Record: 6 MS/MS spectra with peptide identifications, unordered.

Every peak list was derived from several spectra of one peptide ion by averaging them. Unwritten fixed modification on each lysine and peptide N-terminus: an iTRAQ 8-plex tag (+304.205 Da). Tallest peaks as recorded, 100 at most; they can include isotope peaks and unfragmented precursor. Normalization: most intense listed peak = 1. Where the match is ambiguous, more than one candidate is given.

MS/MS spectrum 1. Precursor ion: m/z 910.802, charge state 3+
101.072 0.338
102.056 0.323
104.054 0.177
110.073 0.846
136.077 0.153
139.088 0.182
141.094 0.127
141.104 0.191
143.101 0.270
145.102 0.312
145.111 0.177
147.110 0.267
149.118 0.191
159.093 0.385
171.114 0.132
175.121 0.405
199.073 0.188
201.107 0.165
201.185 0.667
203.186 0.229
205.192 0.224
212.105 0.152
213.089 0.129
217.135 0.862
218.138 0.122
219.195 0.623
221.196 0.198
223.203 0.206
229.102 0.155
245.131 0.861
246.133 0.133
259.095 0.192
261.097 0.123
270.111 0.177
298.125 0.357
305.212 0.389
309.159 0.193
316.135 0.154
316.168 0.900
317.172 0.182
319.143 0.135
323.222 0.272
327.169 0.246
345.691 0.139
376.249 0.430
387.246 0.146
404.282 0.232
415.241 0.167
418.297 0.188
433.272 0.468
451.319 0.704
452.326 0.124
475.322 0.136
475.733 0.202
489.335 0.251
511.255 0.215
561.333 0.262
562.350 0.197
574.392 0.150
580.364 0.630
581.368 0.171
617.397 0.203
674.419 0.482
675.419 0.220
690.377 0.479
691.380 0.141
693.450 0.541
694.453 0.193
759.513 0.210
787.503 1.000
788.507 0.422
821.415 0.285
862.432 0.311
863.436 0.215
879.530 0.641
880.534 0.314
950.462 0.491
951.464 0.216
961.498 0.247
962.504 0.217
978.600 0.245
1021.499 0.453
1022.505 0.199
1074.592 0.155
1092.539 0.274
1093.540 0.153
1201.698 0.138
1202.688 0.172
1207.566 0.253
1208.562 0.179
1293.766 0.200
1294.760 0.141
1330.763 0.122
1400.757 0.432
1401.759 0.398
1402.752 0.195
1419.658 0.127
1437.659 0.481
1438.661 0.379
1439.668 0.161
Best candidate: QQEMEAADTEPFAVWLEK (99%)
Modifications: only the fixed ones | Bond coverage: 14 of 17
What each peak is:
immonium Q	101.072
immonium E	102.056
immonium M	104.054
immonium W	159.093
intact tag	305.212
int PFA	316.168
int PFA iso1	317.172
int PFAV	415.241
b1	433.272
y1	451.319
y1 iso1	452.326
b2	561.333
y2-H2O	562.350
y2	580.364
y2 iso1	581.368
b3	690.377
b3 iso1	691.380
y3	693.450
y3 iso1	694.453
b4	821.415
y4	879.530
y4 iso1	880.534
b5	950.462
b5 iso1	951.464
y5	978.600
b6	1021.499
b6 iso1	1022.505
b7	1092.539
b7 iso1	1093.540
b8	1207.566
b8 iso1	1208.562
y8	1293.766
y8 iso1	1294.760
b10-H2O	1419.658
b10	1437.659
b10 iso1	1438.661
b10 iso2	1439.668

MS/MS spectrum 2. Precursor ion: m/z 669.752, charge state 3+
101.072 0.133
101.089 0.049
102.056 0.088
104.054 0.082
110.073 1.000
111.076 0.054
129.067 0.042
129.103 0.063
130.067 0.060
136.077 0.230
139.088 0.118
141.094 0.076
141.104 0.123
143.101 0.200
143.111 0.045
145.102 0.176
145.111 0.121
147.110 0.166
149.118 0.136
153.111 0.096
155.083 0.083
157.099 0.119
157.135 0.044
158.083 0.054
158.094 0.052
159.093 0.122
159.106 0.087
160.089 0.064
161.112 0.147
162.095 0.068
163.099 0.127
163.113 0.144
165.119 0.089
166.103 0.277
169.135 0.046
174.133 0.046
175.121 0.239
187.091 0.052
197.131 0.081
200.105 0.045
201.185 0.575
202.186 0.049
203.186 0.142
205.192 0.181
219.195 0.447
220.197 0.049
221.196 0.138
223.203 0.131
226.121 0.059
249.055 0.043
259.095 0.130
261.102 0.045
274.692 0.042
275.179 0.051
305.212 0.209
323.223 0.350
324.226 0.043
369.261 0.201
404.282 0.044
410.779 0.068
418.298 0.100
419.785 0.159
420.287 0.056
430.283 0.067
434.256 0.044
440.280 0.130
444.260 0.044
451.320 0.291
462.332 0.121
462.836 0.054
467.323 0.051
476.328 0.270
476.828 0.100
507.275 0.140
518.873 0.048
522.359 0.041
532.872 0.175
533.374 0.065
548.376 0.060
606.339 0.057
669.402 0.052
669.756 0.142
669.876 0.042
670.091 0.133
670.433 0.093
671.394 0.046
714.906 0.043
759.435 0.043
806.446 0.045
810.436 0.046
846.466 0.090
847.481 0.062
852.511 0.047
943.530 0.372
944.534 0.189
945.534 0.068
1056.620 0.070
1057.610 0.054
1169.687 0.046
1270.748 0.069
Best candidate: KTLLPSSIEALAR (99%)
Modifications: only the fixed ones | Bond coverage: 8 of 12
What each peak is:
immonium E	102.056
y1-NH3	158.094
y1	175.121
intact tag	305.212
b1++	369.261
b2-H2O++	410.779
b2++	419.785
b2++ iso1	420.287
y4	430.283
b3-H2O++	467.323
b3++	476.328
b3++ iso1	476.828
b4++	532.872
b4++ iso1	533.374
prec+++	669.756
prec+++ iso1	670.091
prec+++ iso2	670.433
y7	759.435
y8	846.466
y8 iso1	847.481
y9	943.530
y9 iso1	944.534
y9 iso2	945.534
y10	1056.620
y10 iso1	1057.610
y11	1169.687
y12	1270.748

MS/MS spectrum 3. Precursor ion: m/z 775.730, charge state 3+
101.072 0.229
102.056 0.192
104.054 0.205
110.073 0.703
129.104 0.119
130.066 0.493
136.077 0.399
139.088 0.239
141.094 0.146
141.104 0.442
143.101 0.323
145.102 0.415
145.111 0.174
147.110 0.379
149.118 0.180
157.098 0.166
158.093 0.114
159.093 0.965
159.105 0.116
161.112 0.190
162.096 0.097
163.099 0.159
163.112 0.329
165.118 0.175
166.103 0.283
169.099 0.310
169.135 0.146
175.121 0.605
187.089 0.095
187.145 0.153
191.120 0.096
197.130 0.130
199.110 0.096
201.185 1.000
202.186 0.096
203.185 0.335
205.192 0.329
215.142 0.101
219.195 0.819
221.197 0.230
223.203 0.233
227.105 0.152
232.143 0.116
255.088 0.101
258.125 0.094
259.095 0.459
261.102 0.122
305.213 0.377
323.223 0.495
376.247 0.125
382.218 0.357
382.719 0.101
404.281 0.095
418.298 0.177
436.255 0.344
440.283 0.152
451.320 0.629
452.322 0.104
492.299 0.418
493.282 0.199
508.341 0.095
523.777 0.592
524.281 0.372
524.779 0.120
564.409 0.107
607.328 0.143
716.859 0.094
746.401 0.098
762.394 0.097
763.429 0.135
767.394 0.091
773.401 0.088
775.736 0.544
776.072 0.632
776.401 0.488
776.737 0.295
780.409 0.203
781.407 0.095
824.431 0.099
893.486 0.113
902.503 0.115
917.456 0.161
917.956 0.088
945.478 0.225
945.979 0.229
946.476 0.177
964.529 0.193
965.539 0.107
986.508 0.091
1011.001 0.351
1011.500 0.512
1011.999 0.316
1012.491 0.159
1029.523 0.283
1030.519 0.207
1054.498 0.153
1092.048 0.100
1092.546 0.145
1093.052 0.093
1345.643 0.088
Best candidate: MGWTIAWEPADRDFIGR (99%)
Modifications: only the fixed ones | Bond coverage: 11 of 16
What each peak is:
immonium E	102.056
immonium M	104.054
y1-NH3	158.093
immonium W	159.093
y1	175.121
y2	232.143
intact tag	305.213
y6++	382.218
y6++ iso1	382.719
b1	436.255
y4	492.299
b2	493.282
y9++	523.777
y9++ iso1	524.281
y9++ iso2	524.779
y5	607.328
y12++	716.859
y6-NH3	746.401
b4-H2O	762.394
y6	763.429
y13++	773.401
prec+++	775.736
prec+++ iso1	776.072
prec+++ iso2	776.401
prec+++ iso3	776.737
b4	780.409
b4 iso1	781.407
b5	893.486
b13++	917.456
b13++ iso1	917.956
y16++	945.478
y16++ iso1	945.979
y16++ iso2	946.476
b6	964.529
b6 iso1	965.539
y9-NH3	1029.523
y9-NH3 iso1	1030.519

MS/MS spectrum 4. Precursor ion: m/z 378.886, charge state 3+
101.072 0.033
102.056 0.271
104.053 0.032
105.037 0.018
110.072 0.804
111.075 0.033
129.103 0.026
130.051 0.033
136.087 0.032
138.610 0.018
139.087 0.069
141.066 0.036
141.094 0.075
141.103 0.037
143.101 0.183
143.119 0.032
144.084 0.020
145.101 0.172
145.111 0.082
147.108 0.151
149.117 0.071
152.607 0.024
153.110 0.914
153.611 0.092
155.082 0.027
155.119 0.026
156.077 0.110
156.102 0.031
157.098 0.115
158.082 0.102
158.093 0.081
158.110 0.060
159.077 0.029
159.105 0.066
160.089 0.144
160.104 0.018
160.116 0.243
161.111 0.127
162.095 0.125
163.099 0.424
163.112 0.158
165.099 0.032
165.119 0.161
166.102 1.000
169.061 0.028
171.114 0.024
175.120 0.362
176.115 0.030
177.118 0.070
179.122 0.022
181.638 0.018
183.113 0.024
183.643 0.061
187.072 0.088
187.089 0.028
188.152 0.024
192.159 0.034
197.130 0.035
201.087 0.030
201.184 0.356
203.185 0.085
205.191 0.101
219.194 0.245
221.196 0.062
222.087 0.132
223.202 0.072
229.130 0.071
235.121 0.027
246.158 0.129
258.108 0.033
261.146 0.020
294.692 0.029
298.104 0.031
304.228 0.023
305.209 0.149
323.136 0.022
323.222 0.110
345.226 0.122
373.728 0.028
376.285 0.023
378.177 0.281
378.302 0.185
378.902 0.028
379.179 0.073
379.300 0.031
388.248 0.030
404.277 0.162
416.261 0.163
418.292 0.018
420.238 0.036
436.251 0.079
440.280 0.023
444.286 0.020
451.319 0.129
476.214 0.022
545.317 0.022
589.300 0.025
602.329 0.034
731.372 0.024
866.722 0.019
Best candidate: VEGEAVAR (90%)
Modifications: only the fixed ones | Bond coverage: 6 of 7
What each peak is:
immonium E	102.056
y1-NH3	158.093
y1	175.120
y2-NH3	229.130
y2	246.158
intact tag	305.209
y3	345.226
a1	376.285
b1	404.277
y4	416.261
y6	602.329
y7	731.372

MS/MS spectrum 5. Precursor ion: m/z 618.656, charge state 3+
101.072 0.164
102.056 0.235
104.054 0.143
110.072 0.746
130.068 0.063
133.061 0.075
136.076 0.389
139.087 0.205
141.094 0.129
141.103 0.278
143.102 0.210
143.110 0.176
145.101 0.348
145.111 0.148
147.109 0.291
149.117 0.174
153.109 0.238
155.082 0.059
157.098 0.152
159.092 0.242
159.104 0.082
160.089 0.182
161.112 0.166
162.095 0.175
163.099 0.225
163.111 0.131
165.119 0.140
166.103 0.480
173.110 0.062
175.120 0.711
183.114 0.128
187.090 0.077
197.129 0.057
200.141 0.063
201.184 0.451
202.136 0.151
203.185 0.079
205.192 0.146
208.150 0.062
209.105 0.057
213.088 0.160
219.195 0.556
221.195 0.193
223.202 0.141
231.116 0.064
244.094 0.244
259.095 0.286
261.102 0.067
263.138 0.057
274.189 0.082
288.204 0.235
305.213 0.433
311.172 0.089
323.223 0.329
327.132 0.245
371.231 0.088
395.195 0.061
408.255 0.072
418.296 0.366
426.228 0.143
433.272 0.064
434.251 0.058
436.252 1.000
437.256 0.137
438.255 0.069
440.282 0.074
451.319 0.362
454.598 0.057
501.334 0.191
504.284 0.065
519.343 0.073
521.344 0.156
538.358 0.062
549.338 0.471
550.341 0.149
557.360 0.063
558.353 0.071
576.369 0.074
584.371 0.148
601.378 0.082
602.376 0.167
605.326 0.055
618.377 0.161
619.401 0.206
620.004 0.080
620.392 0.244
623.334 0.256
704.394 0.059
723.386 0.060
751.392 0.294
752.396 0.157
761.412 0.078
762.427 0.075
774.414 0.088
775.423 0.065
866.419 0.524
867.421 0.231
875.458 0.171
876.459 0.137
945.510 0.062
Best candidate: MLPDNIN(deam)QWYVR (99%)
Modifications: deamidation on N7 | Bond coverage: 9 of 11
What each peak is:
immonium Q	101.072
immonium M	104.054
immonium Y	136.076
immonium W	159.092
y1	175.120
y2	274.189
intact tag	305.213
int PDN	327.132
a1	408.255
b1	436.252
b1 iso1	437.256
b1 iso2	438.255
a2	521.344
b2	549.338
b2 iso1	550.341
y4-H2O	605.326
y4	623.334
y5	751.392
y5 iso1	752.396
b4	761.412
b4 iso1	762.427
y6	866.419
y6 iso1	867.421
b5	875.458
b5 iso1	876.459

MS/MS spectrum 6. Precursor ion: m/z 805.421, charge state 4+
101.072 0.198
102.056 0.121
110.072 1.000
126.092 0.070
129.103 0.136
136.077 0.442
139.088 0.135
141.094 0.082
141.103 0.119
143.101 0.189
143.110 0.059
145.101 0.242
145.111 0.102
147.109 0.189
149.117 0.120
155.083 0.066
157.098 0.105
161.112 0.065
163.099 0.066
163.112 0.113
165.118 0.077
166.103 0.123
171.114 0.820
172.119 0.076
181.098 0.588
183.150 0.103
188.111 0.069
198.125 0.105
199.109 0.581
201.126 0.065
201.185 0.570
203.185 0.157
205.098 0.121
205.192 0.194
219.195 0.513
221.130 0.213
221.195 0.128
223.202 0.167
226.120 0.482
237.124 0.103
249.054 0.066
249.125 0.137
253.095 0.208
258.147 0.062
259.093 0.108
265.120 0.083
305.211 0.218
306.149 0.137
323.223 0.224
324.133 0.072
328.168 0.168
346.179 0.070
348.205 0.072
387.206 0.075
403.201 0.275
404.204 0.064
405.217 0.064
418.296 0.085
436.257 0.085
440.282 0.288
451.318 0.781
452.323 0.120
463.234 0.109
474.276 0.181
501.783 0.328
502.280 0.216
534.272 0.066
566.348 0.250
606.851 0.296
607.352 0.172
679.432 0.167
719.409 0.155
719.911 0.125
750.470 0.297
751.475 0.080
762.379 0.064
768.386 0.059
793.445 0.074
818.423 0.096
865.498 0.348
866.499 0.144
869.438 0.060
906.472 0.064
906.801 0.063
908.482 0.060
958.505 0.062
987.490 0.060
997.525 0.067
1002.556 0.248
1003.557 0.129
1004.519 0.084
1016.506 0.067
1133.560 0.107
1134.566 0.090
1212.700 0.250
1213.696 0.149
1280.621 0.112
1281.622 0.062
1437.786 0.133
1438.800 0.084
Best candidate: PTFGVTYTGNYEFPQPLHDALDK (90%)
Modifications: only the fixed ones | Bond coverage: 8 of 22
What each peak is:
immonium Q	101.072
immonium E	102.056
immonium H	110.072
immonium Y	136.077
int GVT	258.147
intact tag	305.211
int TFG	306.149
int HDA	324.133
int PLH	348.205
int TFGV	405.217
int PQPL	436.257
y1	451.318
y1 iso1	452.323
int PLHD	463.234
y6++	501.783
y6++ iso1	502.280
int PLHDA	534.272
y2	566.348
y8++	606.851
y8++ iso1	607.352
y3	679.432
y10++	719.409
y10++ iso1	719.911
y4	750.470
y4 iso1	751.475
y5	865.498
y5 iso1	866.499
y6	1002.556
y6 iso1	1003.557
y8	1212.700
y8 iso1	1213.696

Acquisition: Source species: Escherichia coli. Precursors were fragmented using HCD.